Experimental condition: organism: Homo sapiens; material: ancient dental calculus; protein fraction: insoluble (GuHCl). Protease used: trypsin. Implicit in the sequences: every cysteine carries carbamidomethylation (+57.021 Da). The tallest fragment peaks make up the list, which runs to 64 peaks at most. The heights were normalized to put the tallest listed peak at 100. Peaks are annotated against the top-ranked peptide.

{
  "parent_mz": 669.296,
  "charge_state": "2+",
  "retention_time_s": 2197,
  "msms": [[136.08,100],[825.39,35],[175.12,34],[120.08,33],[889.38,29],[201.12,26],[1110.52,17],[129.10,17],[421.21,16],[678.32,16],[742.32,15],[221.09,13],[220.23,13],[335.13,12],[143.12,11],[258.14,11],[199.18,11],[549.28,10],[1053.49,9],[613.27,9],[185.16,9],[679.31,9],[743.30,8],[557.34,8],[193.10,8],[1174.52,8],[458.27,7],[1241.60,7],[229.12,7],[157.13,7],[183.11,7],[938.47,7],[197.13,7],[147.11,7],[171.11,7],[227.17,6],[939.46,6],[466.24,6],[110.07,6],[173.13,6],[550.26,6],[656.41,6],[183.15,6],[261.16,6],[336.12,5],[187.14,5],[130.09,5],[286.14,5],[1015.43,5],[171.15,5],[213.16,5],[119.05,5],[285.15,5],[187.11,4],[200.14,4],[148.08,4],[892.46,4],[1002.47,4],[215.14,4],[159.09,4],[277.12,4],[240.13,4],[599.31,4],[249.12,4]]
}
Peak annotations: y1 +R = 175.12, y3 +YQ = 466.24, y4 +M[Oxidation] = 613.27, y5 +E = 742.32, y6 +F = 889.38, y7 +L = 1002.47, y9 +GN[Deamidated] = 1174.52, b2 +YG = 221.09, b3 +N[Deamidated] = 336.12, y4-CH4SO = 549.28, y5-CH4SO = 678.32, y6-CH4SO = 825.39, y7-CH4SO = 938.47, y8-CH4SO = 1053.49, y9-CH4SO = 1110.52, a2 = 193.10, internal GN[Deamidated]L = 286.14, imm F = 120.08, imm Y = 136.08
Interpretation: YGN[Deamidated]LFEM[Oxidation]YQR (prob. 0.99)
Modified residues: deamidation on N3 and oxidation on M7
Chemical formula: C60H84N14O19S
Monoisotopic mass: 1336.5758 Da
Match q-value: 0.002
Measured neutral mass: 1336.577 Da